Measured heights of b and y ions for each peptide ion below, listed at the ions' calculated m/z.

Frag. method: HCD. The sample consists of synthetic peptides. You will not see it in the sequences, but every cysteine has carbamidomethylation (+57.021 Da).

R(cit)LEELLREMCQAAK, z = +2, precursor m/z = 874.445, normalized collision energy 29
147.113	320	y1
218.150	569	y2
271.176	60	b2
289.187	470	y3
400.219	130	b3
417.246	130	y4
529.262	50	b4
577.276	220	y5
586.311	30	b9++
610.318	40	y10++
666.326	140	b10++
674.839	370	y11++
708.317	110	y6
730.355	280	b11++
739.361	200	y12++
765.874	220	b12++
795.903	999	y13++
801.392	60	b13++
837.359	60	y7
911.531	40	b7
993.460	160	y8
1040.573	40	b8
1106.545	140	y9
1171.614	130	b9
1219.629	130	y10
1331.645	170	b10
1348.671	130	y11
1459.703	190	b11
1477.714	260	y12
1530.740	170	b12
1601.777	140	b13

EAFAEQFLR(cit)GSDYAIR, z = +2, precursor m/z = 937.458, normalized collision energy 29
175.119	90	y1
201.087	190	b2
288.203	50	y2
348.155	210	b3
359.240	90	y3
419.193	100	b4
522.303	190	y4
548.235	70	b5
637.330	80	y5
663.844	10	y11++
676.294	100	b6
724.362	110	y6
781.384	999	y7
823.362	120	b7
936.446	80	b8
938.469	260	y8
1051.553	240	y9
1198.621	240	y10
1326.680	170	y11
1455.723	90	y12
1526.760	40	y13

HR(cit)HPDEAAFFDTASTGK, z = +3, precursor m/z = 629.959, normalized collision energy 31
147.113	30	y1
204.134	60	y2
295.151	80	b2
305.182	90	y3
322.649	270	b5++
387.170	470	b6++
392.214	130	y4
422.688	999	b7++
432.210	120	b3
458.207	599	b8++
463.251	100	y5
487.235	30	y9++
531.741	100	b9++
564.299	260	y6
605.275	30	b10++
644.290	30	b5
662.789	30	b11++
679.326	490	y7
713.313	10	b12++
728.833	30	y14++
773.333	40	b6
826.394	569	y8
844.370	60	b7
915.407	210	b8
973.463	370	y9
1044.500	160	y10
1062.475	60	b9
1115.537	60	y11
1244.579	30	y12

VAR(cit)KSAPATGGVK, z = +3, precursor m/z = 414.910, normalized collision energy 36
147.113	639	y1
171.113	320	b2
246.181	160	y2
303.203	190	y3
315.184	230	y7++
328.198	80	b3
360.224	589	y4
458.267	140	y10++
461.272	789	y5
532.309	639	y6
614.362	30	b6
629.362	999	y7
700.399	250	y8
787.431	639	y9
915.526	250	y10

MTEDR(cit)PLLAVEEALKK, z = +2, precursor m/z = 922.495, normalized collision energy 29
233.095	90	b2
275.208	70	y2
362.138	70	b3
459.329	30	y4
477.165	150	b4
588.372	20	y5
605.874	80	y11++
634.250	40	b5
684.417	20	y12++
717.414	40	y6
741.930	30	y13++
816.483	100	y7
887.520	180	y8
1000.604	100	y9
1113.688	30	y10
1210.741	999	y11

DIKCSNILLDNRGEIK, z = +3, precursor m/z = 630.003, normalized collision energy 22
147.113	111	y1
229.118	139	b2
260.197	582	y2
358.706	416	y6++
416.205	55	b7++
517.244	83	b4
529.304	55	y9++
686.383	222	y12++
718.319	83	b6
766.398	971	y13++
814.907	999	b14++
830.446	777	y14++
831.432	222	y7
871.449	277	b15++
944.516	166	y8
1172.598	111	b10

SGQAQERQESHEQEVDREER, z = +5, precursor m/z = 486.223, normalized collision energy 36
145.061	420	b2
175.119	460	y1
197.107	40	y4+++
273.119	40	b3
295.156	549	y4++
304.162	500	y2
344.156	90	b4
352.670	40	y5++
397.186	40	y9+++
402.204	210	y6++
433.204	140	y3
442.873	330	y10+++
443.212	240	b8++
466.725	200	y7++
471.883	240	y11+++
472.215	180	b5
530.755	589	y8++
589.305	100	y4
595.276	999	y9++
609.617	140	y14+++
652.632	260	y15+++
663.805	320	y10++
684.300	110	b12++
695.318	370	y16+++
707.321	380	y11++
718.997	559	y17+++
757.359	40	b7
771.843	110	y12++
835.872	100	y13++

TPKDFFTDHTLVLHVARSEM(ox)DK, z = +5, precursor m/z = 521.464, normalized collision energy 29
147.113	230	y1
199.108	80	b2
363.510	370	y9+++
401.205	90	y10+++
426.698	260	y7++
442.230	160	b4
476.232	999	y8++
476.724	290	b8++
505.605	100	y13+++
505.933	90	b13+++
544.761	769	y9++
551.291	350	y14+++
551.619	430	b14+++
589.298	220	b5
589.633	260	y15+++
595.777	240	b10++
601.303	350	y10++
623.316	529	y16+++
650.838	270	y11++
652.320	380	b11++
672.339	290	y17+++
701.854	529	b12++
707.380	240	y12++
736.366	270	b6
757.903	350	y13++
758.396	480	b13++
759.704	210	y19+++
852.388	180	y7
952.441	190	b8

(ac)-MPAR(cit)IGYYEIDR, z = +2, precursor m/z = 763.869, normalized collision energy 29
175.119	90	y1
290.146	40	y2
342.148	20	b3
403.230	40	y3
499.233	30	b4
532.273	30	y4
669.339	210	b6
677.344	829	y11++
695.336	160	y5
858.399	130	y6
915.421	999	y7
1028.505	819	y8
1185.590	40	y9
1256.627	50	y10

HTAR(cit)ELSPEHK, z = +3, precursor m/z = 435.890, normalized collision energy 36
147.113	140	y1
234.122	30	b4++
239.114	789	b2
255.637	260	y4++
284.172	999	y2
299.153	100	y5++
310.151	160	b3
413.214	170	y3
467.236	150	b4
510.267	909	y4
596.279	280	b5
597.299	599	y5
709.363	20	b6
710.383	90	y6
839.426	20	y7

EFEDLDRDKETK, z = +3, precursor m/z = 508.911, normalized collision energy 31
147.113	120	y1
248.160	390	y2
253.153	20	y4++
277.118	50	b2
377.203	40	y3
388.717	140	y6++
446.230	220	y7++
502.772	490	y8++
505.298	80	y4
560.286	859	y9++
620.325	20	y5
624.807	999	y10++
639.286	10	b10++
689.810	50	b11++
698.341	110	y11++
776.426	10	y6
891.453	10	y7

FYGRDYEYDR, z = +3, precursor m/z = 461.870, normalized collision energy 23
175.119	50	y1
290.146	10	y2
311.139	30	b2
320.148	10	b5++
453.209	90	y3
466.201	10	b7++
537.236	999	y8++
582.252	30	y4
618.768	879	y9++
639.289	10	b5
745.315	10	y5
931.394	10	b7

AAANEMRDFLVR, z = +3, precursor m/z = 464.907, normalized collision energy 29
143.081	130	b2
175.119	40	y1
214.119	10	b3
387.271	10	y3
403.238	10	y6++
468.758	100	y7++
533.279	60	y8++
534.340	40	y4
590.301	260	y9++
625.819	999	y10++
649.367	10	y5
661.338	350	y11++

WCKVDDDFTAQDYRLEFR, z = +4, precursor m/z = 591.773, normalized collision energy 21
175.119	30	y1
322.187	30	y2
345.157	30	b5++
347.117	40	b2
376.193	20	y8+++
402.671	50	b6++
433.554	100	y10+++
442.243	659	y6++
460.184	150	b7++
482.577	90	y11+++
499.756	20	y7++
533.719	170	b8++
563.786	280	y8++
584.242	100	b9++
599.304	699	y9++
649.828	999	y10++
673.325	120	y16+++
723.362	140	y11++
726.669	420	y17+++
741.304	270	b12++
780.876	40	y12++
919.361	40	b7
945.437	40	y15++
1066.430	30	b8